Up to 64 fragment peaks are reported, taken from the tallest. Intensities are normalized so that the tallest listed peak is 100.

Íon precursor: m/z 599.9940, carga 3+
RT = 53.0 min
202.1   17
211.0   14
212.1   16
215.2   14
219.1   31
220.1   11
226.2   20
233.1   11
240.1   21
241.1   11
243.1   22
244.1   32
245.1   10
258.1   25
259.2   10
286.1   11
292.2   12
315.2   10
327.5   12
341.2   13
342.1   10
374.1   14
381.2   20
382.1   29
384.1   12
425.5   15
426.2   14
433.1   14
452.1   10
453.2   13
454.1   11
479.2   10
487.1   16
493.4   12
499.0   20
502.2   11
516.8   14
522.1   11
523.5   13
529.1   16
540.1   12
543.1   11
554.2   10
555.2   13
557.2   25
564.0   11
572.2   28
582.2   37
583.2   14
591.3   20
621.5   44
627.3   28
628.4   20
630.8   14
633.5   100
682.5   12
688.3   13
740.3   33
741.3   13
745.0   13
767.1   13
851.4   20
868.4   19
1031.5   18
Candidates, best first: {"NQSNLPLYQLFVHPK": 0.99}
PTMs: none
Molecular formula: C84H128N22O22
Precursor mass error: +1.6 ppm
Backbone bonds with an ion: 8 of 14
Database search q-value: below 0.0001
Protein: Inner spore coat protein H (cotH, Q45535)
Precursor neutral mass: 1796.960 Da
Order not shown by the fragments: N1-Q2, S3-L5, P6-L7, F11-V12, P14-K15
Peaks accounted for: 243.1 (b2) | 244.1 (y2) | 381.2 (y3) | 384.1 (b7++) | 557.2 (b5) | 621.5 (y10++) | 627.3 (y5) | 740.3 (y6) | 741.3 (y6 isotope) | 868.4 (y7) | 1031.5 (y8)

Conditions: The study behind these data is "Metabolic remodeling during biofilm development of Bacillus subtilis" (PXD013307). This one is from Bacillus subtilis subsp. subtilis NCIB 3610 = ATCC 6051 = DSM 10. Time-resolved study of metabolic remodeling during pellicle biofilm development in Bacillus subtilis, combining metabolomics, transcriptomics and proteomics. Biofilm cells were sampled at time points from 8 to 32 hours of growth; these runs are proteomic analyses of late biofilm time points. Recorded for this sample: strain: NCIB 3610; material: pellicle biofilm cells; time: 28 h. Proteins were subjected to digestion with trypsin. Fragment ions were generated by HCD. The fragment scans are low resolution (about ±0.5 m/z).